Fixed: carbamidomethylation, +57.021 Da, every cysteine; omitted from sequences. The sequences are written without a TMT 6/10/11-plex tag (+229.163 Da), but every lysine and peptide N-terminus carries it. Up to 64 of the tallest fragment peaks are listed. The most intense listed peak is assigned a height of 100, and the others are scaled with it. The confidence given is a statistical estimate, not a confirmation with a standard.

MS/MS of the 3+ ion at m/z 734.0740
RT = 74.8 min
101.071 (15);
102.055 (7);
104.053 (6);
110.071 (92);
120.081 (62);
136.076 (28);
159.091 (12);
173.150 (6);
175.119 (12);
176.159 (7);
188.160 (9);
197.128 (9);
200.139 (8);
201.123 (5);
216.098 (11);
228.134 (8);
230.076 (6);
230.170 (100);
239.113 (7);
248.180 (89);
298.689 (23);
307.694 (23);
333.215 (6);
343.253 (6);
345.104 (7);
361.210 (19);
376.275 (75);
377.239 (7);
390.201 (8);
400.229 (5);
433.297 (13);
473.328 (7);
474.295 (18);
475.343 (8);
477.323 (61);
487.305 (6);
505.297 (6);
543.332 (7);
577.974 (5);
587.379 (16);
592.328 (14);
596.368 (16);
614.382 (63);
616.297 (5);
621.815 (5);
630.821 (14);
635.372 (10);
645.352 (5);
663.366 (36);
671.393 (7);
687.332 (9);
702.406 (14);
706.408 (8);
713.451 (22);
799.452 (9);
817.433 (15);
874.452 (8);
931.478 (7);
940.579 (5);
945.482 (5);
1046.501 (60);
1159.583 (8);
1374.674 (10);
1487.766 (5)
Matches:
1) MILDDGGDLTNLVHTK: almost certain
PTMs: only the fixed ones; Mass error: +1.2 ppm; Share of listed intensity explained: 62%; Backbone bonds with an ion: 15 of 15; Organism: Oreochromis niloticus; Peptide ends: one end was not made by the enzyme; Order not fixed by the main ion series: none
Assigned peaks:
104.053,imm(M)
110.071,imm(H)
200.139,int. NL-CO
216.098,int. TN
228.134,int. NL
230.076,int. DGG
230.170,intact tag
239.113,int. HT
298.689,y3-H2O++
307.694,y3++
333.215,a1
345.104,int. DDGG
361.210,b1
376.275,y1
474.295,b2
477.323,y2
587.379,b3
596.368,y3-H2O
614.382,y3
635.372,y9++
702.406,b4
713.451,y4
817.433,b5
874.452,b6
931.478,b7
940.579,y6
1046.501,b8
1159.583,b9
1374.674,b11
1487.766,b12

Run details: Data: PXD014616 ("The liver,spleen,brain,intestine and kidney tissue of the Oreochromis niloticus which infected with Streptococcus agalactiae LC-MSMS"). Sample origin: Oreochromis niloticus niloticus. Conditions of this sample: fraction: 10. Protein digestion was performed with trypsin. The mass spectrometer used was Q Exactive, with HCD as the fragmentation method.